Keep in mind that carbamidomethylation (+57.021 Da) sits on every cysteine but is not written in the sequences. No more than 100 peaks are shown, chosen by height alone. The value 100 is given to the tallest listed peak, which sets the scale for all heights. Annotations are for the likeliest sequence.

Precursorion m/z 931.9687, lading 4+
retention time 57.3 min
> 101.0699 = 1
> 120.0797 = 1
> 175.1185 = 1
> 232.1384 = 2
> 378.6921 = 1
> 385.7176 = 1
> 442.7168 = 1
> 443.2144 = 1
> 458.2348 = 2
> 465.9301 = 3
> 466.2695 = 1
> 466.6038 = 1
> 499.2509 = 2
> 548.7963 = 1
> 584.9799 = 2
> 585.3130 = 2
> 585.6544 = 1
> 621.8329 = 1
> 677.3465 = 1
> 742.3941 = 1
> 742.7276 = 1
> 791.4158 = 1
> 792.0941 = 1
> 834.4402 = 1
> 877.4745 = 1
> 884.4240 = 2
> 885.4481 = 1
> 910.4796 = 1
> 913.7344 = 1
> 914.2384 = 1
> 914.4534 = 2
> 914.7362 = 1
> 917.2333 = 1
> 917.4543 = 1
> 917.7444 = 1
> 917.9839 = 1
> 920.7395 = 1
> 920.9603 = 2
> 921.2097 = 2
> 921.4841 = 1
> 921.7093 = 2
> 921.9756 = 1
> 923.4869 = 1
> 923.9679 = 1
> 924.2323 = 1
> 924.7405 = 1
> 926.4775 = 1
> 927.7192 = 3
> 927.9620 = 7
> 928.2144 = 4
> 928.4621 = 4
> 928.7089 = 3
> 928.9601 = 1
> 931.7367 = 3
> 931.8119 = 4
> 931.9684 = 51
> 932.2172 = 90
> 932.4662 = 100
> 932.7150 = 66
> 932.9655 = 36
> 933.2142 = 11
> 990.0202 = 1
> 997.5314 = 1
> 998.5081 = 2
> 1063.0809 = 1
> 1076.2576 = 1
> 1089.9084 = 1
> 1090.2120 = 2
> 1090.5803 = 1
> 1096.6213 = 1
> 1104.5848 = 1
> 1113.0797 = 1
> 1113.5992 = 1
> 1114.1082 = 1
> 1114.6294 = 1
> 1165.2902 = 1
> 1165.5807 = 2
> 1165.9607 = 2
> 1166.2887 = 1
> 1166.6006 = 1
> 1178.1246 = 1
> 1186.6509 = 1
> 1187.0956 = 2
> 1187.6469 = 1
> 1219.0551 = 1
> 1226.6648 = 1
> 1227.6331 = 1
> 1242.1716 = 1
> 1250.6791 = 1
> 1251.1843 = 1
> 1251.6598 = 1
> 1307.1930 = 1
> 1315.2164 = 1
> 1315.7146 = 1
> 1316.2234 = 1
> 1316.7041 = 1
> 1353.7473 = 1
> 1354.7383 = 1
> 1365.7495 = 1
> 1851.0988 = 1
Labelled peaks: 175.1185 (y1), 232.1384 (y2), 385.7176 (y7^2+), 465.9301 (y13^3+), 584.9799 (y16^3+), 998.5081 (y18^2+), 1113.0797 (y20^2+), 742.3941 (y20^3+), 791.4158 (y21^3+), 1166.6006 (y32^3+), 458.2348 (b4), 378.6921 (b8^2+), 884.4240 (b9), 442.7168 (b9^2+), 499.2509 (b10^2+), 548.7963 (b11^2+), 677.3465 (b13^2+), 990.0202 (y18-17^2+), 920.9603 (b17-17^2+), 927.7192 (parent-17^4+), 931.9684 (parent^4+), 101.0699 (immonium Q), 120.0797 (immonium F), 443.2144 (b9^2+ isotope), 585.3130 (y16^3+ isotope), 742.7276 (y20^3+ isotope), 927.9620 (parent-17^4+ isotope), 928.2144 (parent-17^4+ 2nd isotope), 928.4621 (parent-17^4+ 3rd isotope), 932.2172 (parent^4+ isotope), 932.4662 (parent^4+ 2nd isotope), 932.7150 (parent^4+ 3rd isotope)
Top candidate: ARTEPGGSQLVEQFTQQDLEDGRLGLEVGRPEGR [90%]
Formula: C156H254N50O56
Theoretical neutral mass: 3723.8565 Da
Matched intensity: 75%
Bond coverage: 14 of 33
Order taken from the database: A1-R2, T3-E4, P5-S8, E12-Q13, T15-Q16, Q17-D18, L19-D21, G22-E27, V28-E32

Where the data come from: Sample origin: Homo sapiens. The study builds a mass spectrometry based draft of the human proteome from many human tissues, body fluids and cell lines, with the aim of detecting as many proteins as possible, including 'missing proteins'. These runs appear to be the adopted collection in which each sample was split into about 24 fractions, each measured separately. Proteins were proteolysed with trypsin. The experiment used HCD for fragmentation.